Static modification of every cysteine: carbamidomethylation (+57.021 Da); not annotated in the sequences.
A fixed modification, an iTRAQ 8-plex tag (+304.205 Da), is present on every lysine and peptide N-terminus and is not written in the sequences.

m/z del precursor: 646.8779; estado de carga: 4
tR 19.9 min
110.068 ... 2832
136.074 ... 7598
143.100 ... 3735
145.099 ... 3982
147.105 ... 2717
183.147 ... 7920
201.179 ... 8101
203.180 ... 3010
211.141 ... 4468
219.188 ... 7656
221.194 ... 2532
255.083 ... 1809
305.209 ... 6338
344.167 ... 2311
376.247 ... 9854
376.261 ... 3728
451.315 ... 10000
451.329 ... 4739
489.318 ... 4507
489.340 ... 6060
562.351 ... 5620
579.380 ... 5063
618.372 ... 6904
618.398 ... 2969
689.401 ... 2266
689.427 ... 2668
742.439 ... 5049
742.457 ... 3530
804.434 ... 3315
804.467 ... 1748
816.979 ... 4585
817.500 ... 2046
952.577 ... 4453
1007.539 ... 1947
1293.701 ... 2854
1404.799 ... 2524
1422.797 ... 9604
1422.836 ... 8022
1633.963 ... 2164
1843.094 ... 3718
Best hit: AIEAN[+0.9840]EGKPLPLYQK
Probability: 99%
Other candidates: none
Mods: deamidation on N5
Molecular formula: C97[13C]21H194N27[15N]3O33
Monoisotopic mass: 2583.5040 Da
Mass error: -8.3 ppm
Cleavages seen: 10 of 14
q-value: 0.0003
Order taken from the database: E6-K8, P9-L10, P11-L12
Labelled peaks: [(136.074, "imm(Y)"), (183.147, "internal PL-CO"), (211.141, "internal PL"), (305.209, "cleaved tag"), (376.247, "b1"), (451.315, "y1"), (489.340, "b2"), (562.351, "y2-NH3"), (579.380, "y2"), (618.372, "b3"), (689.401, "b4"), (742.439, "y3"), (804.434, "b5"), (816.979, "b10²⁺"), (952.577, "y5"), (1404.799, "b8-H2O"), (1422.797, "b8"), (1843.094, "b12")]

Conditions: In terms of species, the sample is from Arachis hypogaea. Sample conditions: run type: fraction series; material: shell; extract: high-pH reversed-phase peptide fraction; itraq channels: mixed treatment conditions. Protease for the digest: trypsin. Recorded on TripleTOF 5600.